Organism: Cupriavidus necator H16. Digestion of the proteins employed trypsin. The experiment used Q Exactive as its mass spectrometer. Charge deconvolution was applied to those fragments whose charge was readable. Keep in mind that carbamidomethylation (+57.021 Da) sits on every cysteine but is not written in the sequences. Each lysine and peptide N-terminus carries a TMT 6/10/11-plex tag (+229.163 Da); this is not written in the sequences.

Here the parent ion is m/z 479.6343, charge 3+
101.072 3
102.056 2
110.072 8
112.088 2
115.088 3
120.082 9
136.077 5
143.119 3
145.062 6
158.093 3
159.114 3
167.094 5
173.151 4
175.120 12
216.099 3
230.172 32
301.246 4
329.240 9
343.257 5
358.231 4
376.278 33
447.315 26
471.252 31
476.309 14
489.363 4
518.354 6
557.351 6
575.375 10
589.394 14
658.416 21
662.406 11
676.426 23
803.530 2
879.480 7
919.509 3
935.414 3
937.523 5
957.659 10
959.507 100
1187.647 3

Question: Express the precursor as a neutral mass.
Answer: 1435.881 Da. Working: subtract the proton mass 1.00728 from the m/z, then multiply by 3.

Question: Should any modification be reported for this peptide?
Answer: Modifications to report: none.

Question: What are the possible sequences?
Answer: VFLSVSGAAK [near certain]

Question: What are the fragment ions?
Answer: 376.278 y1 | 447.315 y2 | 518.354 y3 | 575.375 y4 | 662.406 y5 | 329.240 b1 | 476.309 b2 | 589.394 b3 | 676.426 b4 | 658.416 b4-H2O | 301.246 a1 | 216.099 internal SGA | 120.082 immonium F | 230.172 tag ion

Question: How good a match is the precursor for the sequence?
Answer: We calculate m/z 479.6341, so the error is +0.4 ppm.